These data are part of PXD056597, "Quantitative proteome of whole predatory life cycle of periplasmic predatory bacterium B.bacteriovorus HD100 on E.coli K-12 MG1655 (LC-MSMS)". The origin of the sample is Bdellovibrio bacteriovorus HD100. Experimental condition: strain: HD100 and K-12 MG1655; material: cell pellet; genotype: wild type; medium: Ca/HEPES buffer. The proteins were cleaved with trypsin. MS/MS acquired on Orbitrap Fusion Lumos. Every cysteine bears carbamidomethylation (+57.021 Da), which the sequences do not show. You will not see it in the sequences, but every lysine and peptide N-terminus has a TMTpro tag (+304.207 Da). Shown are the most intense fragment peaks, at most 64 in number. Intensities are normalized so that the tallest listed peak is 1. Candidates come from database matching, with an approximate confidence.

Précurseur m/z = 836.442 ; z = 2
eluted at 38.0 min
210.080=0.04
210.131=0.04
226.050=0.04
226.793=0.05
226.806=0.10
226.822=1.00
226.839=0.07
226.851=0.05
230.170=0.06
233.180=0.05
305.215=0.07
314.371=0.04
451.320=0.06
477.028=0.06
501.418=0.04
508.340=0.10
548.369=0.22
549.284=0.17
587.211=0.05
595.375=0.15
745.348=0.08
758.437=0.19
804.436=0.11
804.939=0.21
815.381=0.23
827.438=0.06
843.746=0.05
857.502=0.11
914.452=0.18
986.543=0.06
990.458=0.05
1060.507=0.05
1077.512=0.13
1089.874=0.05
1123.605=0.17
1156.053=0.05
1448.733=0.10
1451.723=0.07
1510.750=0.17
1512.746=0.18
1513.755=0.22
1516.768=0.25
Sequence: EDHEVYSGK (confidence 0.99)
Monoisotopic mass: 1670.8761 Da
Explained intensity: 32%
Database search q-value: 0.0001
Source protein: Copper-containing nitrite reductase (Bd2608, Q6MK08)
Residues: 324-332
Protein's organism: Bdellovibrio bacteriovorus
Residues the ladder does not order: E1-D2
Fragment ions:
815.381 b4
758.437 y4
914.452 b5
1123.605 y7
549.284 b2
595.375 y3
1077.512 b6
857.502 y5
508.340 y2
305.215 cleaved tag
986.543 y6
451.320 y1
827.438 p-H2O 2+